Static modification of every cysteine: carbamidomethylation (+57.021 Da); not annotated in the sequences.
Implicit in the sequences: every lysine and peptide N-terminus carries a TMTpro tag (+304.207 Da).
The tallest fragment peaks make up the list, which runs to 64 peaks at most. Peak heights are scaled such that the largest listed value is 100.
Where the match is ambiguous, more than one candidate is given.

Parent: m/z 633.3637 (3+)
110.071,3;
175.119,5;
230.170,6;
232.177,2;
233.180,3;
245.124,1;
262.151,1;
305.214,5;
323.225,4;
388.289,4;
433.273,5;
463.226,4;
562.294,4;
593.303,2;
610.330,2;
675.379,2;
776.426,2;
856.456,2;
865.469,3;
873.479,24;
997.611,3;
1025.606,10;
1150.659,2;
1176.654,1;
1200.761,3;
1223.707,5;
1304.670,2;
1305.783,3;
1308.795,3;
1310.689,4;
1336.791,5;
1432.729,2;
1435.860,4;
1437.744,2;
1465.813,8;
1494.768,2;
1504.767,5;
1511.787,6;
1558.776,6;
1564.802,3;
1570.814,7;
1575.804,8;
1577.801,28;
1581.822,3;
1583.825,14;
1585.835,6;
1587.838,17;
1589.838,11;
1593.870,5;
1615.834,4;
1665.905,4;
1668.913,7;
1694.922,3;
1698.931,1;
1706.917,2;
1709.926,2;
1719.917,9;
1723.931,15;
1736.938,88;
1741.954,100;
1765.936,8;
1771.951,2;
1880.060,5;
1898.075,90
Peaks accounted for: p = 1898.075, y8 = 873.479, b3 = 1025.606, y10 = 1465.813, b6 = 1336.791, y1 = 175.119, tag ion = 305.214, b5 = 1223.707, b1 = 433.273, y5 = 562.294, b7 = 1435.860, y4 = 463.226, y9 = 1305.783, a3 = 997.611, a6 = 1308.795, y6 = 675.379, y7 = 776.426, b2 = 593.303, y8-NH3 = 856.456, y2-NH3 = 245.124, y2 = 262.151
Call: QCKPTIVSNSR, probability 99%
Modifications: only the fixed ones; Chemical formula: C68[13C]14H142N20[15N]4O24S; Share of listed intensity explained: 31%; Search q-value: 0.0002; Neutral mass: 1897.069 Da; Order taken from the database: S8-N9

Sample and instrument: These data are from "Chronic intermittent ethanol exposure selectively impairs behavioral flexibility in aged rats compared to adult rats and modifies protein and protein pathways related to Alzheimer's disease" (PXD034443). This one is from Rattus norvegicus. Sample conditions: material: hippocampus; time: young adult (8 weeks old at start); tmt mix: ethanol gavage and water gavage rats; fraction: 12. Cleaved with trypsin. The instrument used was Q Exactive HF.